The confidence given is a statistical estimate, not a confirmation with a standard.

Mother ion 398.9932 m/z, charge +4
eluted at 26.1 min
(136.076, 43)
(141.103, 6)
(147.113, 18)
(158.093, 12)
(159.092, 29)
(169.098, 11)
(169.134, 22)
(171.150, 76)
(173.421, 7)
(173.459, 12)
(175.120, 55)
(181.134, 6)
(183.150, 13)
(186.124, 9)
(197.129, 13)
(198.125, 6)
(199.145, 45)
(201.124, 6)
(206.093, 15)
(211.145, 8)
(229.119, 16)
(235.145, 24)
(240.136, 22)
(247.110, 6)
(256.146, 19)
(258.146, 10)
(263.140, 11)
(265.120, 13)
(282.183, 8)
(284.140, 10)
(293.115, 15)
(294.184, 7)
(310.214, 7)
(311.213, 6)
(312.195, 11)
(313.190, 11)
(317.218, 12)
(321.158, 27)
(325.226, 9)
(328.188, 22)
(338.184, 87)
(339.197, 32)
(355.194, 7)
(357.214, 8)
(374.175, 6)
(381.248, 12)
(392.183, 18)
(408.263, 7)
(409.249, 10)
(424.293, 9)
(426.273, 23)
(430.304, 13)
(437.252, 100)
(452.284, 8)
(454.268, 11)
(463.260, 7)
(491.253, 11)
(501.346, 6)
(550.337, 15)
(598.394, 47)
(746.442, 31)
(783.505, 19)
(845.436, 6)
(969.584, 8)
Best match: KSPLTPWGKPALGIK (confidence 99%)
Modifications: none; Elemental formula: C76H125N19O18; Mass error: -0.8 ppm; Intensity explained: 18%; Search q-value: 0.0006; Measured neutral mass: 1591.944 Da; Order taken from the database: K1-P3, T5-P6, G8-K9, G13-I14
Fragment matches: y1+ 147.113 | y3+ 317.218 | y4+ 430.304 | y5+ 501.346 | y6+ 598.394 | y8+ 783.505 | y9+ 969.584 | b3+ 313.190 | b4+ 426.273 | b2-H2O+ 198.125 | b4-H2O+ 408.263 | b4-NH3+ 409.249 | imm. W 159.092

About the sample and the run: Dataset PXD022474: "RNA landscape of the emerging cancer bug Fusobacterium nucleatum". Sample species: Fusobacterium nucleatum subsp. nucleatum ATCC 23726. Sample conditions: strain: ATCC 23726. Proteins were proteolysed with trypsin. The fragmentation method was HCD, and the measurements were made on Orbitrap Fusion.